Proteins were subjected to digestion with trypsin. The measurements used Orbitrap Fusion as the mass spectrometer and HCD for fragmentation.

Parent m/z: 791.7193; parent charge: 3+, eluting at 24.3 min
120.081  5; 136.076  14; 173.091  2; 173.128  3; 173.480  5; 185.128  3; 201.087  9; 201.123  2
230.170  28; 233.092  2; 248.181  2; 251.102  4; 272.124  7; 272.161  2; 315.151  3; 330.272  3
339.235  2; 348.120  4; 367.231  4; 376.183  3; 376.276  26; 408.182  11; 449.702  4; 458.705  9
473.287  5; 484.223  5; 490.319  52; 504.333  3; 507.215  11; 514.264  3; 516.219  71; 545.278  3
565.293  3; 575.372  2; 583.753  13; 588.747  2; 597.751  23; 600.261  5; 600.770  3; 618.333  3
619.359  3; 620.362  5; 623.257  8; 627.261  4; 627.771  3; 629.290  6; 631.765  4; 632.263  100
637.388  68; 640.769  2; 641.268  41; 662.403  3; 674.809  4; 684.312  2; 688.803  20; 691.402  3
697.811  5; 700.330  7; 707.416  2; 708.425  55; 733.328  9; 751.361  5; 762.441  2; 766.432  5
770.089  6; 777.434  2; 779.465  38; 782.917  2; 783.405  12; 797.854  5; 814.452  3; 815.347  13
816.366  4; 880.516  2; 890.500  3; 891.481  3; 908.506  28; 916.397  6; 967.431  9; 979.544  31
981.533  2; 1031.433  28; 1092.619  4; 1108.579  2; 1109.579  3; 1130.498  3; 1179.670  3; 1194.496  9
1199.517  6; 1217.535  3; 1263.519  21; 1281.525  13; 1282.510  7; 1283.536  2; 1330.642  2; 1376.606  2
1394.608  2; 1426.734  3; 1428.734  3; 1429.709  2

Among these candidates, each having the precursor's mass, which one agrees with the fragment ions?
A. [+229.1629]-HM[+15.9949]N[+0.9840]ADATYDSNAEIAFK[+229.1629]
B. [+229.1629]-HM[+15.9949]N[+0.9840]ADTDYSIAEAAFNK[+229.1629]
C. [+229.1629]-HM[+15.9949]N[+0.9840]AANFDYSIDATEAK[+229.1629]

Choose B, [+229.1629]-HM[+15.9949]N[+0.9840]ADTDYSIAEAAFNK[+229.1629]. Ion matches (b and y): 8 for A, 26 for B and 6 for C.

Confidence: 0.99
Fragment ions: 376.276 [y1] | 490.319 [y2] | 637.388 [y3] | 708.425 [y4] | 779.465 [y5] | 908.506 [y6] | 979.544 [y7] | 1092.619 [y8] | 367.231 [b1] | 514.264 [b2] | 629.290 [b3] | 315.151 [b3^2+] | 700.330 [b4] | 408.182 [b5^2+] | 916.397 [b6] | 458.705 [b6^2+] | 1031.433 [b7] | 516.219 [b7^2+] | 1194.496 [b8] | 597.751 [b8^2+] | 1281.525 [b9] | 641.268 [b9^2+] | 1394.608 [b10] | 697.811 [b10^2+] | 733.328 [b11^2+] | 797.854 [b12^2+] | 620.362 [y3-NH3] | 691.402 [y4-NH3] | 762.441 [y5-NH3] | 890.500 [y6-H2O] | 891.481 [y6-NH3] | 565.293 [b3-CH4SO] | 751.361 [b5-CH4SO] | 449.702 [b6-H2O^2+] | 967.431 [b7-CH4SO] | 507.215 [b7-H2O^2+] | 1130.498 [b8-CH4SO] | 588.747 [b8-H2O^2+] | 1217.535 [b9-CH4SO] | 1263.519 [b9-H2O] | 632.263 [b9-H2O^2+] | 1376.606 [b10-H2O] | 688.803 [b10-H2O^2+] | 339.235 [a1] | 173.091 [AE-CO internal] | 173.128 [SI-CO internal] | 185.128 [IA internal] | 201.087 [AE internal] | 201.123 [SI internal] | 233.092 [YS-H2O internal] | 251.102 [YS internal] | 272.124 [AEA internal] | 272.161 [SIA internal] | 120.081 [imm F] | 136.076 [imm Y] | 230.170 [whole tag]